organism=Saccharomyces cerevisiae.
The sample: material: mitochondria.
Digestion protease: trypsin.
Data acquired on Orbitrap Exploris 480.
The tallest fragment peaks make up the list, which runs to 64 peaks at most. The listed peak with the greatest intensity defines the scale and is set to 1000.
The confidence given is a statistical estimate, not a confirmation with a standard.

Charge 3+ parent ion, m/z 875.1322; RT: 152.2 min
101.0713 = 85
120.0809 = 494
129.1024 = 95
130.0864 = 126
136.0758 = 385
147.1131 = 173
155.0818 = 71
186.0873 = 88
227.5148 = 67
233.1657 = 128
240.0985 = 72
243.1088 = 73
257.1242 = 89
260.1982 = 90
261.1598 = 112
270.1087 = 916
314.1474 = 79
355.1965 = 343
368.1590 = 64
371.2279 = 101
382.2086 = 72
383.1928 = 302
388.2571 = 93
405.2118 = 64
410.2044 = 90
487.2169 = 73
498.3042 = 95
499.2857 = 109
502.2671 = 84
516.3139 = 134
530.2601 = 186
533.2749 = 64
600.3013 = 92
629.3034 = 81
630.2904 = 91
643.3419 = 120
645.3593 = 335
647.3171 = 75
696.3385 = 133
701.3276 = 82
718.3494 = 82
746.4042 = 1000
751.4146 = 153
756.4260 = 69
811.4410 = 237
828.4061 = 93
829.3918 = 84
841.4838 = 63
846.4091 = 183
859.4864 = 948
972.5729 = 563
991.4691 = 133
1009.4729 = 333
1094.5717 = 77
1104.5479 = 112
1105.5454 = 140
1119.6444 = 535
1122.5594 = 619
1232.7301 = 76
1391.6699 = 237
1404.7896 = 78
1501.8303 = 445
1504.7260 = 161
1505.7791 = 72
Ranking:
1) GQGALGYAQYLPGDIFLLTEQQLK (0.99)
Calculated mass: 2622.3694 Da
Matched intensity: 90%
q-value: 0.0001
Protein match: Mitochondrial inner membrane m-AAA protease component YTA12 (YTA12, P40341)
Location: 639-662
Residues whose order the peaks leave open: G1-Q2, L5-Y7, G13-D14
Fragment annotation:
  147.11 y1 +K
  260.20 y2 +L
  388.26 y3 +Q
  516.31 y4 +Q
  645.36 y5 +E
  746.40 y6 +T
  859.49 y7 +L
  972.57 y8 +L
  1119.64 y9 +F
  1232.73 y10 +I
  1404.79 y12 +GD
  1501.83 y13 +P
  751.41 y13++
  186.09 b2 +GQ
  243.11 b3 +G
  314.15 b4 +A
  647.32 b7 +LGY
  718.35 b8 +A
  846.41 b9 +Q
  1009.47 b10 +Y
  1122.56 b11 +L
  1391.67 b14 +PGD
  1504.73 b15 +I
  129.10 y1-H2O
  130.09 y1-NH3
  371.23 y3-NH3
  498.30 y4-H2O
  499.29 y4-NH3
  841.48 y7-H2O
  410.20 b5-NH3
  629.30 b7-H2O
  630.29 b7-NH3
  701.33 b8-NH3
  828.41 b9-H2O
  829.39 b9-NH3
  991.47 b10-H2O
  1104.55 b11-H2O
  1105.55 b11-NH3
  1094.57 a11
  155.08 internal PG
  233.17 internal IF-CO
  257.12 internal QQ
  261.16 internal IF
  270.11 internal PGD
  383.19 internal LPGD
  405.21 internal QYL
  487.22 internal TEQQ
  502.27 internal QYLP
  530.26 internal PGDIF
  643.34 internal PGDIFL
  101.07 Q immonium
  120.08 F immonium
  136.08 Y immonium